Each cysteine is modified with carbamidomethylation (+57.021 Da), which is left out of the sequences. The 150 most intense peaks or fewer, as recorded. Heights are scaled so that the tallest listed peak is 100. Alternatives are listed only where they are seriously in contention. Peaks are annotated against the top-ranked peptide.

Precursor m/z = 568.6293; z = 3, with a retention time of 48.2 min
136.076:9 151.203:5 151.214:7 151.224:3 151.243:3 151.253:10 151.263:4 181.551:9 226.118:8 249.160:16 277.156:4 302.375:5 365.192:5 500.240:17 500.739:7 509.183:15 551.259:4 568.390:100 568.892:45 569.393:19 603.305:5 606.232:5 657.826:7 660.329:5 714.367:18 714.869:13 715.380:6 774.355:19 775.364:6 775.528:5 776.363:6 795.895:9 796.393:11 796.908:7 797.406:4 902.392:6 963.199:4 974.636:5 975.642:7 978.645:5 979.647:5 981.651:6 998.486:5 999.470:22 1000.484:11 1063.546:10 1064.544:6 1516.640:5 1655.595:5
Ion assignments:
- 1063.546: y10
- 657.826: y13^2
- 714.367: y14^2
- 795.895: y15^2
- 277.156: b2
- 249.160: a2
- 365.192: int(LGGH)
- 136.076: immonium Y
- 714.869: y14^2 isotope
- 796.393: y15^2 isotope
- 1064.544: y10 isotope
Putative peptide: IYLGGHSIEFQASGPK
Chance of being right: 0.90
Elemental formula: C78H118N20O23; Error: -1.1 ppm; Cleavages seen: 4 of 15; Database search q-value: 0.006; Observed mass: 1702.866 Da; Stretches of unproven order: G4-H6, S7-K16

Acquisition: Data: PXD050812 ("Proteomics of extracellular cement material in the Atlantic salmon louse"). The biological material was derived from Lepeophtheirus salmonis. The study characterises major vault protein paralogues in the salmon louse and their expression across tissues. A single gel band at about 100 kDa from cement of adult female lice was analysed by proteomics to identify the protein. Experimental condition: material: cement (egg string material); time: adult female; extract: SDS-PAGE gel band at 100 kDa. Digestion of the proteins employed trypsin. Acquired on Orbitrap Eclipse with HCD.